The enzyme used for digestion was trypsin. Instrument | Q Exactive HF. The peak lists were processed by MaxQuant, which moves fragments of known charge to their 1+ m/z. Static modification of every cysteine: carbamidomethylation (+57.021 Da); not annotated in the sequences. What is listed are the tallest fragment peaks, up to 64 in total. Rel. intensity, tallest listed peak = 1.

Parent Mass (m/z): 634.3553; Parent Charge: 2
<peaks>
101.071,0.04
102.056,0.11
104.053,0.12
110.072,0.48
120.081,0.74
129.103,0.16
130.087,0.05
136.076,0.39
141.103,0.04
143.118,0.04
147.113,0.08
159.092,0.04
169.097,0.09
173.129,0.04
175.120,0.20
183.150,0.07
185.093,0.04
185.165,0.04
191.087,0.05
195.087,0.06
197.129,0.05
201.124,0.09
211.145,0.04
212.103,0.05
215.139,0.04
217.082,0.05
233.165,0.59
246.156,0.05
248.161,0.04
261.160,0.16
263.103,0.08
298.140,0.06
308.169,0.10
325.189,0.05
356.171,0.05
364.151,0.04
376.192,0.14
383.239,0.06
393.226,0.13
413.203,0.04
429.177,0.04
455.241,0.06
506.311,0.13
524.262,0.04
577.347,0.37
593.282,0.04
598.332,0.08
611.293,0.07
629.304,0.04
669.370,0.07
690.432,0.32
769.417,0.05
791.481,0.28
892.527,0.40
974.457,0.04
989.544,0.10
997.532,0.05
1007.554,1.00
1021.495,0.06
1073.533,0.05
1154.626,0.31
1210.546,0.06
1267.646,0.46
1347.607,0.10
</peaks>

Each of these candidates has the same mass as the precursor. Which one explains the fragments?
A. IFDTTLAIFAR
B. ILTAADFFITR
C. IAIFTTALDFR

IFDTTLAIFAR, choice A. How many b and y ions does each candidate match? 12 for A, 2 for B and 2 for C.

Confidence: very high
Fragment matches:
imm F 120.081
y1 175.120
internal TL-18 197.129
internal TL 215.139
internal DT 217.082
a2 233.165
y2 246.156
b2 261.160
internal FD 263.103
internal FDT 364.151
b3 376.192
y3 393.226
y4 506.311
y5 577.347
y6 690.432
y7 791.481
y8 892.527
y9-18 989.544
y9 1007.554
y10 1154.626